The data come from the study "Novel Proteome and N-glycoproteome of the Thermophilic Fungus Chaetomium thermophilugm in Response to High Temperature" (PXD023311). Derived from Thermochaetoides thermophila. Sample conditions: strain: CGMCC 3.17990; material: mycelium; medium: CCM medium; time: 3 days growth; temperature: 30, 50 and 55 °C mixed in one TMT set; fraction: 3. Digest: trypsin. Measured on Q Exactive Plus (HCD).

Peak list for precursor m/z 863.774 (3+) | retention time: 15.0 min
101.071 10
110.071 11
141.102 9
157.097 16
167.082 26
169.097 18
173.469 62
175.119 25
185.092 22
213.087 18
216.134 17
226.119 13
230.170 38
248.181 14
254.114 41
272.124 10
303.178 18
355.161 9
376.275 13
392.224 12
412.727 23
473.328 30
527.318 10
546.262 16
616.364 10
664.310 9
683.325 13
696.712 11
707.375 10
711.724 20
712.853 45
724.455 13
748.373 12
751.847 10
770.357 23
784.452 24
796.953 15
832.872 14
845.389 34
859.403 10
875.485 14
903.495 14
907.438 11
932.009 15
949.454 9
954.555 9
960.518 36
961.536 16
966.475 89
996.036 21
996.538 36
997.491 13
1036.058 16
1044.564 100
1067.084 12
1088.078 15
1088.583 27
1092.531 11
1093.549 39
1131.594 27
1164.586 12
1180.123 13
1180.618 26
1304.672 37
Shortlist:
#1 (ac)-STPSSPAGGGSK(tmt)PLQPVSHNEQR (confidence 90%)
Modified residues: acetylation on the N-terminus and a TMT 6/10/11-plex tag on K12
Bond coverage: 15 of 22
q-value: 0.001
Protein's organism: Chaetomium thermophilum
Residues whose order the peaks leave open: S1-T2, G10-K12, P13-Q15, P16-V17, N20-E21
Fragment matches: 101.071 -> Imm-Q; 110.071 -> Imm-H; 175.119 -> y1; 213.087 -> b2-H2O; 226.119 -> int. PAG; 230.170 -> whole tag; 254.114 -> int. PSS-H2O; 272.124 -> int. PSS; 303.178 -> y2; 546.262 -> y4; 664.310 -> int. PVSHNE; 683.325 -> y5; 770.357 -> y6; 903.495 -> y14++; 932.009 -> y15++; 949.454 -> y8-NH3; 960.518 -> y16++; 966.475 -> y8; 996.036 -> y17++; 996.538 -> y17++ 13C; 1036.058 -> y18-NH3++; 1044.564 -> y18++; 1088.078 -> y19++; 1088.583 -> y19++ 13C; 1131.594 -> y20++; 1180.123 -> y21++; 1180.618 -> y21++ 13C; 1304.672 -> y11